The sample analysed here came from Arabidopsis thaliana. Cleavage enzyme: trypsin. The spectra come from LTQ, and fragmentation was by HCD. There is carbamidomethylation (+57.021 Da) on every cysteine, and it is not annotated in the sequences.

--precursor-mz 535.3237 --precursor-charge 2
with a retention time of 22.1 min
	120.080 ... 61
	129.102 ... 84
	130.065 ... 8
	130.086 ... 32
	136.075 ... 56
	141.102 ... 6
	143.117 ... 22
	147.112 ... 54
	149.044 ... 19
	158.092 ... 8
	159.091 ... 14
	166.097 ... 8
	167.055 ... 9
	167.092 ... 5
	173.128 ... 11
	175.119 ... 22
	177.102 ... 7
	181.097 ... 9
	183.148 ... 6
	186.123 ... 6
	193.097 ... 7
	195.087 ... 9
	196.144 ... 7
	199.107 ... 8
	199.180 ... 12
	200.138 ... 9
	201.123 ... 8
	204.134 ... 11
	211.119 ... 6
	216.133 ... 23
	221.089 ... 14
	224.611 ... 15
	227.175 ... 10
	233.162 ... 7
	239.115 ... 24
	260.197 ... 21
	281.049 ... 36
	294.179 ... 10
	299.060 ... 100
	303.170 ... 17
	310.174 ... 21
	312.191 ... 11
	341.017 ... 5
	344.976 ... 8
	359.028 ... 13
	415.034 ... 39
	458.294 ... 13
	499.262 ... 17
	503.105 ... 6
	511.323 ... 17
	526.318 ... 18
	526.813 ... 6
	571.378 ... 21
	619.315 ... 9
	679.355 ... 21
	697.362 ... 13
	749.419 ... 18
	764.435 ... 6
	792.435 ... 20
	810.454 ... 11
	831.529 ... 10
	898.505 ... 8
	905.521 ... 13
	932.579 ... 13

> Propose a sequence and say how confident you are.
HTFLPTLIK (99%)

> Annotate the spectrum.
147.112  y1
260.197  y2
571.378  y5
831.529  y7
932.579  y8
239.115  b2
499.262  b4
697.362  b6
810.454  b7
129.102  y1-H2O
130.086  y1-NH3
679.355  b6-H2O
792.435  b7-H2O
905.521  b8-H2O
211.119  a2
526.318  parent-H2O²⁺
526.813  parent-NH3²⁺
294.179  LPT-H2O internal
312.191  LPT internal
120.080  Imm-F

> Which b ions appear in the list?
b2, b4, b6 and b7.